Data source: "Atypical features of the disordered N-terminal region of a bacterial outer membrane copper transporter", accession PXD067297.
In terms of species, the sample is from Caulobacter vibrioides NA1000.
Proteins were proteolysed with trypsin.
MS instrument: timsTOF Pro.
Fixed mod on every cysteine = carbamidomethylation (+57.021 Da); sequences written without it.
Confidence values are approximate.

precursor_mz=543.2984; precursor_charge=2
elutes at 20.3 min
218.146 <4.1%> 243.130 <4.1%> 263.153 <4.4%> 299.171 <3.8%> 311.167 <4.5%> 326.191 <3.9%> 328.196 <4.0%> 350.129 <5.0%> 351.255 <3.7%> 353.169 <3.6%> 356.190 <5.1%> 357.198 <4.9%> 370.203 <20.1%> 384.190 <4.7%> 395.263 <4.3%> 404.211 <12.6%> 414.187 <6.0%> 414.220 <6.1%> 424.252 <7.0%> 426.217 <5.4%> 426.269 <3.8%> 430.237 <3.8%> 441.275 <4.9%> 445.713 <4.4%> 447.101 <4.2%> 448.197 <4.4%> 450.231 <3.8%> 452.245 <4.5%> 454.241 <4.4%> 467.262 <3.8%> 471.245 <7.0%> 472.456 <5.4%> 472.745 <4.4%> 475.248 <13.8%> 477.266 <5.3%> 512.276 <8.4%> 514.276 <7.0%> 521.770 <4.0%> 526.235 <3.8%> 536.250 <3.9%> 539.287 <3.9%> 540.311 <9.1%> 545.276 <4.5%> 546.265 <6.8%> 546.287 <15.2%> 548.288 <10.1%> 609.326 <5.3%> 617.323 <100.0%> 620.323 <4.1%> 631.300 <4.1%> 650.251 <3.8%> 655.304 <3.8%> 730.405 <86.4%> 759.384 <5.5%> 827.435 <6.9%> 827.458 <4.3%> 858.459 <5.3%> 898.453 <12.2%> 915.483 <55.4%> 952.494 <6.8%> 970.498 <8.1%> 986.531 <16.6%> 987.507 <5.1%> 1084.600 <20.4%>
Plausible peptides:
* VAGQLAAAADAK | 0.99
Formula: C46H80N14O16
Calculated mass: 1084.5877 Da
Share of listed intensity explained: 56%
Bonds covered: 9 of 11
Source protein: Zinc-finger pilus regulatory protein ZitP (zitP, A0A0H3CAB7)
Protein positions: 215-226
Annotation:
218.146 <4.1%> [y2] 243.130 <4.1%> [none] 263.153 <4.4%> [none] 299.171 <3.8%> [internal-GQL] 311.167 <4.5%> [none] 326.191 <3.9%> [none] 328.196 <4.0%> [a4] 350.129 <5.0%> [none] 351.255 <3.7%> [none] 353.169 <3.6%> [none] 356.190 <5.1%> [b4] 357.198 <4.9%> [none] 370.203 <20.1%> [none] 384.190 <4.7%> [none] 395.263 <4.3%> [none] 404.211 <12.6%> [y4] 414.187 <6.0%> [none] 414.220 <6.1%> [none] 424.252 <7.0%> [none] 426.217 <5.4%> [none] 426.269 <3.8%> [none] 430.237 <3.8%> [none] 441.275 <4.9%> [none] 445.713 <4.4%> [none] 447.101 <4.2%> [none] 448.197 <4.4%> [none] 450.231 <3.8%> [none] 452.245 <4.5%> [b5-NH3] 454.241 <4.4%> [none] 467.262 <3.8%> [none] 471.245 <7.0%> [none] 472.456 <5.4%> [none] 472.745 <4.4%> [none] 475.248 <13.8%> [y5] 477.266 <5.3%> [none] 512.276 <8.4%> [none] 514.276 <7.0%> [none] 521.770 <4.0%> [none] 526.235 <3.8%> [none] 536.250 <3.9%> [none] 539.287 <3.9%> [none] 540.311 <9.1%> [b6] 545.276 <4.5%> [none] 546.265 <6.8%> [none] 546.287 <15.2%> [y6] 548.288 <10.1%> [none] 609.326 <5.3%> [none] 617.323 <100.0%> [y7] 620.323 <4.1%> [none] 631.300 <4.1%> [none] 650.251 <3.8%> [none] 655.304 <3.8%> [none] 730.405 <86.4%> [y8] 759.384 <5.5%> [none] 827.435 <6.9%> [none] 827.458 <4.3%> [none] 858.459 <5.3%> [y9] 898.453 <12.2%> [y10-NH3] 915.483 <55.4%> [y10] 952.494 <6.8%> [none] 970.498 <8.1%> [none] 986.531 <16.6%> [y11] 987.507 <5.1%> [none] 1084.600 <20.4%> [none]